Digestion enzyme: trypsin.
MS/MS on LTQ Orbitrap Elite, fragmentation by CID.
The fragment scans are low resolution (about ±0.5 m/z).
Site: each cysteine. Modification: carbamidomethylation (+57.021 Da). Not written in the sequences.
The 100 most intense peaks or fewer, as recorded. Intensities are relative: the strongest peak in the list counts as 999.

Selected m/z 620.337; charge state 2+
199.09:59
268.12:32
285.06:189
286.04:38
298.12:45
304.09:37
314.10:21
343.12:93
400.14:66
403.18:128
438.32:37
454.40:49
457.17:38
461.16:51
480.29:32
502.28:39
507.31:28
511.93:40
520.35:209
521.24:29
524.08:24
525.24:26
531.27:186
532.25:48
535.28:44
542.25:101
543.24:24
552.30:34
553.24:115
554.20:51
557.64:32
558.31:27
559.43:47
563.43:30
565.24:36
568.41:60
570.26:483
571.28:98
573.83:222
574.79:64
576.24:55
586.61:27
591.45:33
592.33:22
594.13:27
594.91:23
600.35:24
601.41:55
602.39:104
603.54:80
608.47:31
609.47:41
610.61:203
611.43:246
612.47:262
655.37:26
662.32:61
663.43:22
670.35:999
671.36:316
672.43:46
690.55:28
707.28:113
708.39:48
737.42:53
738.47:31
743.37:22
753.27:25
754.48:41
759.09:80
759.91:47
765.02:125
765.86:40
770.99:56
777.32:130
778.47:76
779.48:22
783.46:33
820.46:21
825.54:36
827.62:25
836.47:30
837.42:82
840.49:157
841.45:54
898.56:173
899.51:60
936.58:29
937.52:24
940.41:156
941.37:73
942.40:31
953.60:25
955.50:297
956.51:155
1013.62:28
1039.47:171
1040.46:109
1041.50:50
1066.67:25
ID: NK(+42.01)DGIPAVVER
Chance of being right: 90%
Competing matches: (+42.01)-NKDGIPAVVER - 10%
Modifications: acetylation on K2 | Molecular formula: C53H90N16O18 | Share of listed intensity explained: 45% | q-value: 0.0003
Assigned peaks (first sequence): b2-NH3 (268.12), b2 (285.06), y2 (304.09), b3 (400.14), y3 (403.18), b4 (457.17), y4 (502.28), a5 (542.25), b5-H2O (552.30), b5-NH3 (553.24), b5-NH3 13C (554.20), b5 (570.26), b5 13C (571.28), parent-H2O 2+ (611.43), y6 (670.35), y6 13C (671.36), y7 (783.46), b8-NH3 (820.46), b8 (837.42), y8 (840.49), y8 13C (841.45), b9 (936.58), y9 (955.50), y9 13C (956.51)